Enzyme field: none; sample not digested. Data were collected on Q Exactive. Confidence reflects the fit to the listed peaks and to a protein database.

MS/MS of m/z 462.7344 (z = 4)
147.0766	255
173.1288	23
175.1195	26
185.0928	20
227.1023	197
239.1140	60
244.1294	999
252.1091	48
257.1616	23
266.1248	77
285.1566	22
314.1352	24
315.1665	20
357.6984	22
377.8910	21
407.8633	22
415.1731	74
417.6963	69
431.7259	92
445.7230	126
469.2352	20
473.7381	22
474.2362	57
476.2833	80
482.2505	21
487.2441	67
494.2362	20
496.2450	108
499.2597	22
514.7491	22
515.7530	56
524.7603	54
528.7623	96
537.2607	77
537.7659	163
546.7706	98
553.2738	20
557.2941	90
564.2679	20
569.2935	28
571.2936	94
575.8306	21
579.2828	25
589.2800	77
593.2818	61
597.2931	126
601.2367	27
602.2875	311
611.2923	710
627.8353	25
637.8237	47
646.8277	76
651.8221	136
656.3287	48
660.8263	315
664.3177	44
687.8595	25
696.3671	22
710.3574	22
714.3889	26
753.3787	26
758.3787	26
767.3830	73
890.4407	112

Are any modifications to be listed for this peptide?
Modifications to report: none.

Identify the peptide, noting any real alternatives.
AGHFRSPHTTEVVGGAPQ
P(correct): 0.99

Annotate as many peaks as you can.
  147.08 y1
  185.09 internal-SP
  227.10 y2-17
  239.11 internal-HT
  244.13 y2
  266.12 b3
  285.16 internal-VGGA
  315.17 y3
  407.86 b11^3+
  445.72 b8^2+
  487.24 b9-18^2+
  496.25 b9^2+
  537.77 b10-18^2+
  546.77 b10^2+
  569.29 b5
  602.29 b11-18^2+
  611.29 b11^2+
  651.82 b12-18^2+
  656.33 b6
  660.83 b12^2+
  710.36 b13^2+
  753.38 b7
  758.38 b15-18^2+
  767.38 b15^2+
  890.44 b8

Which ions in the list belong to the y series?
y1, y2 and y3.

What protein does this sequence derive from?
Integrin alpha-4 (Itga4, Q00651, Mus musculus), residues 264 to 281.

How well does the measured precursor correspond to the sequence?
The mass error is +0.6 ppm, as the calculated m/z is 462.7341.

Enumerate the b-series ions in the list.
b3, b5, b6, b7, b8, b9, b10, b11, b12, b13 and b15.